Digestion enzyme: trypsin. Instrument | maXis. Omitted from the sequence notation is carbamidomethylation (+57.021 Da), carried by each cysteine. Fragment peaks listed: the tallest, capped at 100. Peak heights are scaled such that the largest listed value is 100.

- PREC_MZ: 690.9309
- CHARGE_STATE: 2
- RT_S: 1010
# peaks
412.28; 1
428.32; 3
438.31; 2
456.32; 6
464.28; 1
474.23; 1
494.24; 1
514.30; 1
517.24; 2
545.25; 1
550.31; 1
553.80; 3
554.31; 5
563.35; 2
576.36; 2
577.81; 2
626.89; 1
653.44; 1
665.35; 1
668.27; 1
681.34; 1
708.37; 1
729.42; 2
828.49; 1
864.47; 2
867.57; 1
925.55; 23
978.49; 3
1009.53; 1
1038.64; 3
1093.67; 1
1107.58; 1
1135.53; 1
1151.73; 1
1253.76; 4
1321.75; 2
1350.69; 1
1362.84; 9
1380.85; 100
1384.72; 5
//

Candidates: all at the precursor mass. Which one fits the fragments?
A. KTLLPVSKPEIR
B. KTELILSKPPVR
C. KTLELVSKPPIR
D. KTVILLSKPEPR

Candidate A. The number of matched b and y ions is 11 for A, 3 for B, 5 for C and 3 for D.

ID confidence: high, 99%
Peaks accounted for:
1380.85 → prec+
925.55 → y8+
456.32 → b4+
1038.64 → y9+
428.32 → a4+
729.42 → y6+
576.36 → y10++
438.31 → b4-H2O+
1093.67 → b10+
514.30 → y4+
626.89 → y11++
1151.73 → y10+
828.49 → y7+
867.57 → b8+